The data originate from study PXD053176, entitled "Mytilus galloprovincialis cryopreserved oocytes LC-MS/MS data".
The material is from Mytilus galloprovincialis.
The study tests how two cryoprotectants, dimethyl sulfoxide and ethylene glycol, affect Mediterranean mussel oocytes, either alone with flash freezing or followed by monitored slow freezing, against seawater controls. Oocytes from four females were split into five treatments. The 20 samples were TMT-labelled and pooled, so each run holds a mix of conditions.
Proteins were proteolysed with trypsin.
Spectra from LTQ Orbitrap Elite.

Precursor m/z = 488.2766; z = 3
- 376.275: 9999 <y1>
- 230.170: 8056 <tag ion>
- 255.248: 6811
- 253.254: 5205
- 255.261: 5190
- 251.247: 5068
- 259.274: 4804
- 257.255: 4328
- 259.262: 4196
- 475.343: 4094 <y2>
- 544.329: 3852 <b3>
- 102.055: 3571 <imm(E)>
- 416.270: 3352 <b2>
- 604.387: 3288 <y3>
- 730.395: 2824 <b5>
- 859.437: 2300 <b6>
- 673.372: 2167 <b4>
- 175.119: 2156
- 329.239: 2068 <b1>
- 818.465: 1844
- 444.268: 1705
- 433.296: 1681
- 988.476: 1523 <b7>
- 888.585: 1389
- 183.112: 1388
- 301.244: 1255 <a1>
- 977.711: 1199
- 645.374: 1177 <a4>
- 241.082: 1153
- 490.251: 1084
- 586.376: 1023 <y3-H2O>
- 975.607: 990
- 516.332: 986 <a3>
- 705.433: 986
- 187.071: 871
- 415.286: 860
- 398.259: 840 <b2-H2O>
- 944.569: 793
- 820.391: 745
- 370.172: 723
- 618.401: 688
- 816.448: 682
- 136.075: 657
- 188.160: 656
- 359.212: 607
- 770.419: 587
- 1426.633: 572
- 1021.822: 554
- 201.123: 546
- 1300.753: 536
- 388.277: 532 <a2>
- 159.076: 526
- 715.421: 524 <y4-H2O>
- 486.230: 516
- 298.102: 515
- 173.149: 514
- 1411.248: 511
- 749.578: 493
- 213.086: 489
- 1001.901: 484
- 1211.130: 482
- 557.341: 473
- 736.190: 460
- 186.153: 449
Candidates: {"(tmt)-VSQEGEEVK(tmt)": "confident"}
Modifications: a TMT 6/10/11-plex tag on the N-terminus and a TMT 6/10/11-plex tag on K9 | Chemical formula: C57[13C]8H109N13[15N]2O22 | Precursor mass error: -0.1 ppm | Intensity explained: 44% | Bonds covered: 8 of 8 | From protein: Vitellogenin (MGAL_10B083961, A0A8B6F3S5) | Protein positions: 2361-2369 | Species: Mytilus galloprovincialis | Neutral mass: 1461.808 Da